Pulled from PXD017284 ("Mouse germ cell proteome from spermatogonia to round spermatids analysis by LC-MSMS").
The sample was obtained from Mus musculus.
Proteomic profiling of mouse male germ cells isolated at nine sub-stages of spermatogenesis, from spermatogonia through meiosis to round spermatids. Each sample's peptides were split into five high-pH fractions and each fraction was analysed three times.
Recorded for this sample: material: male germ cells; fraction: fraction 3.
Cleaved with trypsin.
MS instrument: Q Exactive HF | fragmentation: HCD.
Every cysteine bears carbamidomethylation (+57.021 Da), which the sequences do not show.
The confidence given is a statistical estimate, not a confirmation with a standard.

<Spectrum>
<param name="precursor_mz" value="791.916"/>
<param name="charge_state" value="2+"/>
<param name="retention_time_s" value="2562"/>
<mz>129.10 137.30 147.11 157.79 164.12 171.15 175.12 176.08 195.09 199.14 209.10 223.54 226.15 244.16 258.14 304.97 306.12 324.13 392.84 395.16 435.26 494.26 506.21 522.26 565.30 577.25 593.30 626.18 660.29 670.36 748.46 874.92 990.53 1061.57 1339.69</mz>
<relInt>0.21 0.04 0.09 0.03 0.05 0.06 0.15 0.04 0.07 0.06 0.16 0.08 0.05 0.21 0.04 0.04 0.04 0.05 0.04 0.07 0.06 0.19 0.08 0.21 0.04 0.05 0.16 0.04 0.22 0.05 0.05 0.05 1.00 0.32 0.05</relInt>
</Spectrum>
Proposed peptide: VVEGHAPFTAASLQR (90%)
Molecular formula: C70H111N21O21; Bond coverage: 4 of 14; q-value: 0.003; Residues whose order the peaks leave open: E3-H5, P7-Q14
Fragment ions:
  175.12 y1
  990.53 y9
  1061.57 y10
  199.14 b2
  522.26 b5
  593.30 b6
  171.15 a2
  565.30 a6
  195.09 int. GH
  209.10 int. HA
  306.12 int. EGH-H2O
  324.13 int. EGH
  395.16 int. EGHA